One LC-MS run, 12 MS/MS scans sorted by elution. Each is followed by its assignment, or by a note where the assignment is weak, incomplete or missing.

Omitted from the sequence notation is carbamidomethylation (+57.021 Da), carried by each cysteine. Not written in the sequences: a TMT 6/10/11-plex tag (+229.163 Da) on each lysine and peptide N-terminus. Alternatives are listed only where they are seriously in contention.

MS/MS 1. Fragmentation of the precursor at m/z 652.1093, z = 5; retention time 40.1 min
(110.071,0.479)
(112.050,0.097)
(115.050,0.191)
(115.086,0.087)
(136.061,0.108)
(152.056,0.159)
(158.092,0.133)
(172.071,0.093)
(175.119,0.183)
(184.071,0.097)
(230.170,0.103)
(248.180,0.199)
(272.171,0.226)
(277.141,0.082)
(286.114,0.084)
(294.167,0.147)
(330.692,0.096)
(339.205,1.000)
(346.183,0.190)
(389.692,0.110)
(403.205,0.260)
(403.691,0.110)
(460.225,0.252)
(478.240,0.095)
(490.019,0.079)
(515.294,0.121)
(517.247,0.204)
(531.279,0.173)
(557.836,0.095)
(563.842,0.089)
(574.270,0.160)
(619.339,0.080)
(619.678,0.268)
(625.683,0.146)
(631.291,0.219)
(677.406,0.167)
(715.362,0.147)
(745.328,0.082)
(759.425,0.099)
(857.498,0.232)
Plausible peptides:
* RAHT(+79.97)PTPGIYMGRPTHSGGGGGGGGGGGGGGGGR [fairly confident, 85%]
Formula: C127[13C]4H208N48[15N]O45PS | Monoisotopic mass: 3255.5057 Da
Explained peaks: {"175.119": "y1", "346.183": "y4", "403.205": "y5", "460.225": "y6", "517.247": "y7", "574.270": "y8", "631.291": "y9", "745.328": "y11", "158.092": "y1-NH3", "677.406": "b4-H3PO4", "339.205": "b4-H3PO4++", "478.240": "b6-H2O++", "515.294": "b8-H3PO4++", "115.050": "internal-GG", "172.071": "internal-GGG", "110.071": "imm. H", "230.170": "tag ion"}

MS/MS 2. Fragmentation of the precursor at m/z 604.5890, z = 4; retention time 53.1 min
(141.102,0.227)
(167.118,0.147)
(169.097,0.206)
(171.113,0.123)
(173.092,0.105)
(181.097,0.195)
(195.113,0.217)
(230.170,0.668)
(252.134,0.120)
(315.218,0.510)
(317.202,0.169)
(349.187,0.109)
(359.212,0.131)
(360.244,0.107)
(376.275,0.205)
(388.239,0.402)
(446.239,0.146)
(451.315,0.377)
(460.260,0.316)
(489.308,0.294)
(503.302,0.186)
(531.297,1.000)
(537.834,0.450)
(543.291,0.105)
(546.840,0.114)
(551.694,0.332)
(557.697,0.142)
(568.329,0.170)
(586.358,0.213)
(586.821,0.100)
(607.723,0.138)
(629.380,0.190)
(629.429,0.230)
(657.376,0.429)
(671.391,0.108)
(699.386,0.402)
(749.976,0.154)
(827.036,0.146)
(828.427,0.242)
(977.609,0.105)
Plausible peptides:
* SAPTAPTPPPPPPPAT(+79.97)PRK [fairly confident, 90%]
Formula: C102[13C]8H178N25[15N]2O31P | Monoisotopic mass: 2414.3129 Da
Explained peaks: {"376.275": "y1", "629.429": "y3", "315.218": "y3++", "586.821": "y8++", "317.202": "b1", "388.239": "b2", "657.376": "b5", "977.609": "y7-H3PO4", "489.308": "y7-H3PO4++", "537.834": "y8-H3PO4++", "586.358": "y9-H3PO4++", "568.329": "b4-H2O", "360.244": "a2", "629.380": "a5", "230.170": "tag ion"}

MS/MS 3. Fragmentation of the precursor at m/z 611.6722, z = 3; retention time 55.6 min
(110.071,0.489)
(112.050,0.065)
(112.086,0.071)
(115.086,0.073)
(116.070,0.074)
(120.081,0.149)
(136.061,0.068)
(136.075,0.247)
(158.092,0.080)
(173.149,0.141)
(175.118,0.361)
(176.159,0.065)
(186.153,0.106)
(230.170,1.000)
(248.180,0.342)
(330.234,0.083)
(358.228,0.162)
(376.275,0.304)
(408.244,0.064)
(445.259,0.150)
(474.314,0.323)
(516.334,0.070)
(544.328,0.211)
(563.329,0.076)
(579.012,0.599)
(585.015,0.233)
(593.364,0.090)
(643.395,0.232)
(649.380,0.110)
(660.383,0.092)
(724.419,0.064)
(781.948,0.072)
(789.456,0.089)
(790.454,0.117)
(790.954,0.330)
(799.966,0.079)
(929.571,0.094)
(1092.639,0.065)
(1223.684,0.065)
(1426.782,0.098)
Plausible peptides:
* QSVVYGGKS(+79.97)TIR [tentative, 60%]
* QSVVYGGKST(+79.97)IR [doubtful, 35%]
The peaks do not settle the modification site.
Explained peaks, taking the likeliest candidate: {"175.118": "y1", "358.228": "b1", "445.259": "b2", "544.328": "b3", "643.395": "b4", "158.092": "y1-NH3", "929.571": "y7-H3PO4", "1092.639": "y8-H3PO4", "724.419": "b10-H3PO4++", "330.234": "a1", "516.334": "a3", "579.012": "p-H3PO4+++", "112.086": "imm. R-NH3", "136.075": "imm. Y", "230.170": "tag ion"}

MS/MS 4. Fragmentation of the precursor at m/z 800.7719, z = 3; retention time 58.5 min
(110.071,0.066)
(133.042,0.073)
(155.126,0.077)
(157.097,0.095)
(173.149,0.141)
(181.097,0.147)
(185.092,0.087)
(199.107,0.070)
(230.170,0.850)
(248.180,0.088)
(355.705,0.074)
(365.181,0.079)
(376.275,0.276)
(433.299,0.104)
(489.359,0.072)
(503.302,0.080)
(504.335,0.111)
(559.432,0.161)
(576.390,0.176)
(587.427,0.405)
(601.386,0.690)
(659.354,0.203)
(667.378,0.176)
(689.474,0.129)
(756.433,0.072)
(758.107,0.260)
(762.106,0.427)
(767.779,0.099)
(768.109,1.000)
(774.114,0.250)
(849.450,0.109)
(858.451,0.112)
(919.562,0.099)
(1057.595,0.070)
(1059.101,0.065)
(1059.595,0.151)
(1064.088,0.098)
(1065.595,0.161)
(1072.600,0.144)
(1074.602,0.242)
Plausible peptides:
* KPS(+79.97)SEERETEISLK [tentative, 50%]
* KPSS(+79.97)EERETEISLK [tentative, 45%]
The peaks do not settle the modification site.
Explained peaks, taking the likeliest candidate: {"376.275": "y1", "489.359": "y2", "576.390": "y3", "689.474": "y4", "919.562": "y6", "667.378": "y9++", "587.427": "b1", "858.451": "y13-H3PO4++", "559.432": "a1", "768.109": "p-H3PO4+++", "230.170": "tag ion"}

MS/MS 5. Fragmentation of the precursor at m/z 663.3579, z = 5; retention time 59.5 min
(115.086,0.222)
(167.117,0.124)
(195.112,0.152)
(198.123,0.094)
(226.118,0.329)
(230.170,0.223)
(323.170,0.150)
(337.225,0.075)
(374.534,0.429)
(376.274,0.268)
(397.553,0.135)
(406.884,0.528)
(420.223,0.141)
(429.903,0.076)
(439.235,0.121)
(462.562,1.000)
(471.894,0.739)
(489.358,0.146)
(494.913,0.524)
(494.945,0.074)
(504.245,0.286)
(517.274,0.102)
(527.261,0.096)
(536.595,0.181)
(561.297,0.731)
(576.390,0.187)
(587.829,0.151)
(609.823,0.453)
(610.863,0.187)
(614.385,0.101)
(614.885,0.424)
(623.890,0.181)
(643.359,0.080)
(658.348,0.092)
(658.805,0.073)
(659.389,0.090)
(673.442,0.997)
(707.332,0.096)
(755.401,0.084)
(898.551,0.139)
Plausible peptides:
* VISHDRDS(+79.97)PPPPPPPPPPPQPQPSLK [leaning, 70%]
* VIS(+79.97)HDRDSPPPPPPPPPPPQPQPSLK [doubtful, 20%]
The peaks do not settle the modification site.
Explained peaks, taking the likeliest candidate: {"376.274": "y1", "489.358": "y2", "576.390": "y3", "673.442": "y4", "337.225": "y4++", "898.551": "y6", "610.863": "y9++", "659.389": "y10++", "658.805": "b9++", "707.332": "b10++", "471.894": "b10+++", "504.245": "b11+++", "536.595": "b12+++", "561.297": "b8-H3PO4++", "609.823": "b9-H3PO4++", "658.348": "b10-H3PO4++", "755.401": "b12-H3PO4++", "167.117": "internal-PP-CO", "195.112": "internal-PP", "198.123": "internal-PQ-CO", "226.118": "internal-PQ", "323.170": "internal-PPQ", "420.223": "internal-PPPQ", "517.274": "internal-PPPPQ", "230.170": "tag ion"}

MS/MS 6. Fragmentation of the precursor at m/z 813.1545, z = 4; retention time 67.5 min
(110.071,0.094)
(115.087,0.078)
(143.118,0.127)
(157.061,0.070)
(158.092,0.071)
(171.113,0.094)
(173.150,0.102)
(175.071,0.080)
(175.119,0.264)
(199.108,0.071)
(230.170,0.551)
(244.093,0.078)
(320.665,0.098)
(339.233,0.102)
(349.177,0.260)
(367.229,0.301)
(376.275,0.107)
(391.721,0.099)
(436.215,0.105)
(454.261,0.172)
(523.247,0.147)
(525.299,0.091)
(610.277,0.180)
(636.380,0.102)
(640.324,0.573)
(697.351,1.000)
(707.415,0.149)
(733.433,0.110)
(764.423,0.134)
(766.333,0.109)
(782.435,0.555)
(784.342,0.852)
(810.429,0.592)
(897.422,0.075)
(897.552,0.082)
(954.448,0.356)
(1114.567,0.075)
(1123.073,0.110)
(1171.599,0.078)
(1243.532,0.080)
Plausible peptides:
* HSADGIPPTVLRS(+79.97)PVGLSSDGISSSSSSSR [leaning, 70%]
* HSADGIPPT(+79.97)VLRSPVGLSSDGISSSSSSSR [doubtful, 20%]
The peaks do not settle the modification site.
Explained peaks, taking the likeliest candidate: {"175.119": "y1", "436.215": "y4", "523.247": "y5", "610.277": "y6", "784.342": "y8", "897.422": "y9", "954.448": "y10", "1243.532": "y13", "367.229": "b1", "454.261": "b2", "525.299": "b3", "640.324": "b4", "320.665": "b4++", "697.351": "b5", "810.429": "b6", "158.092": "y1-NH3", "766.333": "y8-H2O", "1123.073": "y23-H3PO4++", "1171.599": "y24-H3PO4++", "339.233": "a1", "782.435": "a6", "143.118": "internal-GI-CO", "157.061": "internal-SS-H2O", "171.113": "internal-GI", "175.071": "internal-SS", "199.108": "internal-PT", "244.093": "internal-ADG", "110.071": "imm. H", "230.170": "tag ion"}

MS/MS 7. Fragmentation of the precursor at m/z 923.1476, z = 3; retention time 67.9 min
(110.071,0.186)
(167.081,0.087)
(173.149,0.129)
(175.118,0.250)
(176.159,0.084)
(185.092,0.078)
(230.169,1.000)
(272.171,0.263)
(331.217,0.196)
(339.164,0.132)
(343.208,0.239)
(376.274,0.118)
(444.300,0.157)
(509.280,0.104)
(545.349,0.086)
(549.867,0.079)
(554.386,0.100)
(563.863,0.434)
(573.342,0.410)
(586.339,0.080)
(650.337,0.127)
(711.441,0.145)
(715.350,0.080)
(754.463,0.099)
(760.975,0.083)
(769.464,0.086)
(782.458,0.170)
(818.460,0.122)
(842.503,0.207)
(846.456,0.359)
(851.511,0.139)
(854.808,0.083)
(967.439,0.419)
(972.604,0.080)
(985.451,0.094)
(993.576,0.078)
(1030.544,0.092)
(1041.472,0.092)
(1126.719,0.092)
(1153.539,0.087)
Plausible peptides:
* TLEPVKPPTVPNDYM(+15.99)TS(+79.97)PAR [leaning, 65%]
* TLEPVKPPTVPNDYM(+15.99)T(+79.97)SPAR [doubtful, 10%]
* TLEPVKPPTVPNDY(+79.97)M(+15.99)TSPAR [doubtful, 10%]
The peaks do not settle the modification site.
Explained peaks, taking the likeliest candidate: {"175.118": "y1", "343.208": "y3", "331.217": "b1", "444.300": "b2", "573.342": "b3", "769.464": "b5", "1126.719": "b6", "563.863": "b6++", "711.441": "b9++", "760.975": "b10++", "545.349": "a3", "554.386": "internal-PVK", "230.169": "tag ion"}

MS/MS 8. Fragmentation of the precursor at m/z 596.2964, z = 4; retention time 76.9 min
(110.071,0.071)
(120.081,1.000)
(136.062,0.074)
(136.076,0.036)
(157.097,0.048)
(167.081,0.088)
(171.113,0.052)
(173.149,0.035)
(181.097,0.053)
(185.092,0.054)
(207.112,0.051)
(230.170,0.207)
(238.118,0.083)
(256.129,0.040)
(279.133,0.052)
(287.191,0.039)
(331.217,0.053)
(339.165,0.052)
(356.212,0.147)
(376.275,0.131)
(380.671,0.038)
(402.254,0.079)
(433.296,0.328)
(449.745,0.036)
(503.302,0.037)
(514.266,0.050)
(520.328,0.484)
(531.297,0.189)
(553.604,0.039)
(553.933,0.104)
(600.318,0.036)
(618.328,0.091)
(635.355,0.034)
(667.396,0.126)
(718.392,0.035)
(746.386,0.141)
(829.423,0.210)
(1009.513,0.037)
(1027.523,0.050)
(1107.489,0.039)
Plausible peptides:
* TAESQT(+79.97)PTPSATSFFSGK [fairly confident, 90%]
* TAESQTPT(+79.97)PSATSFFSGK [doubtful, 10%]
The peaks do not settle the modification site.
Formula: C96[13C]8H163N22[15N]2O37P | Monoisotopic mass: 2381.1558 Da | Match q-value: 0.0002
Explained peaks, taking the likeliest candidate: {"376.275": "y1", "433.296": "y2", "520.328": "y3", "667.396": "y4", "331.217": "b1", "402.254": "b2", "531.297": "b3", "618.328": "b4", "746.386": "b5", "600.318": "b4-H2O", "829.423": "b6-H3PO4", "1027.523": "b8-H3PO4", "1107.489": "b8-H2O", "503.302": "a3", "718.392": "a5", "157.097": "internal-PS-CO", "167.081": "internal-PS-H2O", "185.092": "internal-PS", "238.118": "internal-PSA-H2O", "256.129": "internal-PSA", "120.081": "imm. F", "230.170": "tag ion"}

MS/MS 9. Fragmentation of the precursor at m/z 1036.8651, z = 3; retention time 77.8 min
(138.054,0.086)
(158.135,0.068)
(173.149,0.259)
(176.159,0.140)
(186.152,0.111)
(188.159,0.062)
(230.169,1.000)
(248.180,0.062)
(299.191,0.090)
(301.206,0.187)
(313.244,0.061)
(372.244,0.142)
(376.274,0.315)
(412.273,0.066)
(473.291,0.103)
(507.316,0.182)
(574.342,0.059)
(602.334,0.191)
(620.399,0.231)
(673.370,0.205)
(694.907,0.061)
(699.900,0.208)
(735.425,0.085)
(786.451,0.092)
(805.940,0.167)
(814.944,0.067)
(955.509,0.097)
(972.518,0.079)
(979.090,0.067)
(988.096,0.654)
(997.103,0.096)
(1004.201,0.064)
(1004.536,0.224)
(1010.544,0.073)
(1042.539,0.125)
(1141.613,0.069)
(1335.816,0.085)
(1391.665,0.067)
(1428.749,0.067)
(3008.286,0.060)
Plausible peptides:
* AATEALGEKS(+79.97)PDSATVSGYDIMK [confident, 98%]
Formula: C123[13C]12H222N28[15N]3O47PS | Monoisotopic mass: 3107.5706 Da
Explained peaks: {"376.274": "y1", "507.316": "y2", "620.399": "y3", "735.425": "y4", "955.509": "y6", "1042.539": "y7", "1141.613": "y8", "301.206": "b1", "372.244": "b2", "473.291": "b3", "602.334": "b4", "673.370": "b5", "786.451": "b6", "972.518": "b8", "699.900": "b10-H3PO4++", "805.940": "b12-H3PO4++", "574.342": "a4", "1004.201": "p-H3PO4+++", "230.169": "tag ion", "1004.536": "p-H3PO4+++ iso1"}

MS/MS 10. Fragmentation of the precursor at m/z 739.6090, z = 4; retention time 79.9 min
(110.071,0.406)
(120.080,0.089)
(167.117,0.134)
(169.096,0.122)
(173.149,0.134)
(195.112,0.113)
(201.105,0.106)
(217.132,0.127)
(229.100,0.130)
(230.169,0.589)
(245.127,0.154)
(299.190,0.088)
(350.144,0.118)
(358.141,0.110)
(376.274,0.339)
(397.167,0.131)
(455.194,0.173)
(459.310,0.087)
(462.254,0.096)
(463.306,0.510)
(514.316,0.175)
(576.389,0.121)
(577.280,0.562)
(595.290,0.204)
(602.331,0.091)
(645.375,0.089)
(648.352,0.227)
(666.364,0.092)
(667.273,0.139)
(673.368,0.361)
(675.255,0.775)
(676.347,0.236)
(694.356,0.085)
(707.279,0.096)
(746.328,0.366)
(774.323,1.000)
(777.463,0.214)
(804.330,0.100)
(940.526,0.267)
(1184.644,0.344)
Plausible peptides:
* S(+79.97)YDVPPPPMEPDHPFYSNISK [confident, 99%]
Formula: C127[13C]8H198N27[15N]2O41PS | Monoisotopic mass: 2954.3967 Da | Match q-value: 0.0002
Explained peaks: {"376.274": "y1", "463.306": "y2", "576.389": "y3", "777.463": "y5", "940.526": "y6", "1184.644": "y8", "397.167": "b1", "675.255": "b3", "774.323": "b4", "462.254": "b2-H3PO4", "577.280": "b3-H3PO4", "676.347": "b4-H3PO4", "746.328": "a4", "167.117": "internal-PP-CO", "195.112": "internal-PP", "201.105": "internal-PM-CO", "217.132": "internal-PF-CO", "229.100": "internal-PM", "245.127": "internal-PF", "350.144": "internal-PDH", "358.141": "internal-PME", "455.194": "internal-PPME", "667.273": "internal-PPMEPD", "707.279": "internal-PMEPDH", "110.071": "imm. H", "120.080": "imm. F", "230.169": "tag ion"}

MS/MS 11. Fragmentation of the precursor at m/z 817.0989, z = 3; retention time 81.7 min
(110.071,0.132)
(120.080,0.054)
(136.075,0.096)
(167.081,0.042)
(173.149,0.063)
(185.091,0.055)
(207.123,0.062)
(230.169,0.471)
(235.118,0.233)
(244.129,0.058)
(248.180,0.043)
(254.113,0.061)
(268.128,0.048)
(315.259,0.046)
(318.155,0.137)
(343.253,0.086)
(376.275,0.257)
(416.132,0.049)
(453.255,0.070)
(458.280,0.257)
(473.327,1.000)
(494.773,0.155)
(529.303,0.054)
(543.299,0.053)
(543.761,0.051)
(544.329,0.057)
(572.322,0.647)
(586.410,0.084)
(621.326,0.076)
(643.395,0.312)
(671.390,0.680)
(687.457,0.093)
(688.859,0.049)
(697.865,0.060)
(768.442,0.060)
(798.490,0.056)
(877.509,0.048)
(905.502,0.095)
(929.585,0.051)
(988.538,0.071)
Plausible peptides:
* LDNVPHT(+79.97)PSSYIETLPK [confident, 99%]
Formula: C102[13C]8H176N23[15N]2O35P | Monoisotopic mass: 2448.2707 Da
Explained peaks: {"376.275": "y1", "473.327": "y2", "586.410": "y3", "687.457": "y4", "929.585": "y6", "343.253": "b1", "458.280": "b2", "572.322": "b3", "671.390": "b4", "768.442": "b5", "905.502": "b6", "453.255": "b6++", "543.761": "b7++", "798.490": "y5-H2O", "988.538": "b7-H3PO4", "494.773": "b7-H3PO4++", "543.299": "b8-H3PO4++", "315.259": "a1", "544.329": "a3", "643.395": "a4", "877.509": "a6", "167.081": "internal-PS-H2O", "185.091": "internal-PS", "207.123": "internal-PH-CO", "235.118": "internal-PH", "416.132": "internal-PHT(+79.97)", "110.071": "imm. H", "136.075": "imm. Y", "230.169": "tag ion"}

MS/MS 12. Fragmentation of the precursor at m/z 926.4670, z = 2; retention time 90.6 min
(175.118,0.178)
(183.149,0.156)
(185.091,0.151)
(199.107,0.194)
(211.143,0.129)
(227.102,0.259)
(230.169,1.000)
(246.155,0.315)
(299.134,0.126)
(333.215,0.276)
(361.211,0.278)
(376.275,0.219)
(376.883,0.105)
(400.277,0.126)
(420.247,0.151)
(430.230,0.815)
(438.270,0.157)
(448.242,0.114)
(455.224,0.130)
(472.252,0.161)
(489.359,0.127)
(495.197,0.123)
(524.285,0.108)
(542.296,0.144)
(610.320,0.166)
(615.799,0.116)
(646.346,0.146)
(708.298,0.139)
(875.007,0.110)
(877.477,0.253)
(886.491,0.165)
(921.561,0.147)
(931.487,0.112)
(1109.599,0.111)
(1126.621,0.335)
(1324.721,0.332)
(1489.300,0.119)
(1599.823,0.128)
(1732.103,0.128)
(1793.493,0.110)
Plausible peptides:
* MS(+79.97)PTPPLFSLPEAR [fairly confident, 90%]
Formula: C78[13C]4H132N18[15N]O25PS | Monoisotopic mass: 1850.9205 Da | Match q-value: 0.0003
Explained peaks: {"175.118": "y1", "246.155": "y2", "472.252": "y4", "1126.621": "y10", "1324.721": "y12", "361.211": "b1", "455.224": "y4-NH3", "1109.599": "y10-NH3", "430.230": "b2-H3PO4", "708.298": "b4-H2O", "333.215": "a1", "877.477": "p-H3PO4++", "183.149": "internal-PL-CO", "199.107": "internal-PT", "211.143": "internal-PL", "227.102": "internal-PE", "542.296": "internal-PPLFS", "230.169": "tag ion"}

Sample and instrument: The sample comes from Homo sapiens. The study asks how pancreatic cancer cells adapt to pharmacologic inhibition of the amino acid transporter LAT1. MIA PaCa-2 cells were treated with the LAT1 inhibitor JPH203, and a second experiment combined it with the AKT inhibitor MK-2206. Each experiment is one TMT-multiplexed set: the phosphoproteomics set was enriched by IMAC and run as several fractions, and the combination set was run as two runs. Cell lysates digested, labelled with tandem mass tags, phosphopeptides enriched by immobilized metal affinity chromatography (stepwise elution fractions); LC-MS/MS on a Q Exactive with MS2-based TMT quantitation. The protein sample was treated with trypsin for digestion. Instrument = Q Exactive.